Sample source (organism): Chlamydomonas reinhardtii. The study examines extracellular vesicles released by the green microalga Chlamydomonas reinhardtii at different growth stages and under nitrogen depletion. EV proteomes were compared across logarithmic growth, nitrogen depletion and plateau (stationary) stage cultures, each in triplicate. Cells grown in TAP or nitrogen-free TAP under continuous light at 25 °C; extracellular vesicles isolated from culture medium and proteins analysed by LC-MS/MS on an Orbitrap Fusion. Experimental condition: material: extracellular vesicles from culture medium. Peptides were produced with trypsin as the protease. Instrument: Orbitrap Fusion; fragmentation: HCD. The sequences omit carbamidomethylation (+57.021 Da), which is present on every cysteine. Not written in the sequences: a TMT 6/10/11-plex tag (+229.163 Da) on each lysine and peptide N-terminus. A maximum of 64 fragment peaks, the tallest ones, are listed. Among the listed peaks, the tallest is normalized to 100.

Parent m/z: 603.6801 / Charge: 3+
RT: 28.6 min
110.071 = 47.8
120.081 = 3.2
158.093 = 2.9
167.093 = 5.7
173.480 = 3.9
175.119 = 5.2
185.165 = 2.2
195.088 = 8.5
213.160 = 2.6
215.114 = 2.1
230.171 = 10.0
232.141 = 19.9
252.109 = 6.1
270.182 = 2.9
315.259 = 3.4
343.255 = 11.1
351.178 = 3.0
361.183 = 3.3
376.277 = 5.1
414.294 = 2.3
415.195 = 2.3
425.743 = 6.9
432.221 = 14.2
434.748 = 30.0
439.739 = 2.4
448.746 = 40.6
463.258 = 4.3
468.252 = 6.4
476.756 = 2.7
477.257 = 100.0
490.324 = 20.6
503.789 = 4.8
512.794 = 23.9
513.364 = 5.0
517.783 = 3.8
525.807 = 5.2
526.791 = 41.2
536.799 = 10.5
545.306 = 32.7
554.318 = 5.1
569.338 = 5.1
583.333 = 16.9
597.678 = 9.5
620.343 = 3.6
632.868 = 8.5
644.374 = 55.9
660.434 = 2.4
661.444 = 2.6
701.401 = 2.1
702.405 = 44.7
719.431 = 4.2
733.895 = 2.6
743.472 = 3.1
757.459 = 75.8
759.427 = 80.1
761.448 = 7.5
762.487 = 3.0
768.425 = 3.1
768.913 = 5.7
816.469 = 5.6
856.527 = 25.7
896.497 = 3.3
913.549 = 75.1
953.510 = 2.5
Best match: IFPDGHGVIVLAEGR
ID confidence: 99%
Modified residues: only the fixed ones
Error: +2.0 ppm
Share of listed intensity explained: 84%
Bond coverage: 13 of 14
Protein's organism: Chlamydomonas reinhardtii
Order not shown by the fragments: P3-D4
Marked peaks: immonium H = 110.071, immonium F = 120.081, y_1-NH3 = 158.093, internal-GH-CO = 167.093, y_1 = 175.119, internal-VI-CO = 185.165, internal-GH = 195.088, internal-VI = 213.160, y_2-NH3 = 215.114, intact tag = 230.171, y_2 = 232.141, internal-GHG = 252.109, internal-GVI = 270.182, a_1 = 315.259, b_1 = 343.255, internal-GHGV = 351.178, y_3 = 361.183, y_4-NH3 = 415.195, y_4 = 432.221, b_6-H2O^2 = 439.739, b_6^2 = 448.746, b_7-H2O^2 = 468.252, b_7^2 = 477.257, b_2 = 490.324, b_8-H2O^2 = 517.783, y_10^2 = 525.807, b_8^2 = 526.791, y_5 = 545.306, y_11^2 = 554.318, b_9^2 = 583.333, parent-H2O^3 = 597.678, b_10^2 = 632.868, y_6 = 644.374, b_4 = 702.405, y_14^2 = 733.895, y_7 = 757.459, b_5 = 759.427, y_8 = 856.527, y_9 = 913.549, b_7 = 953.510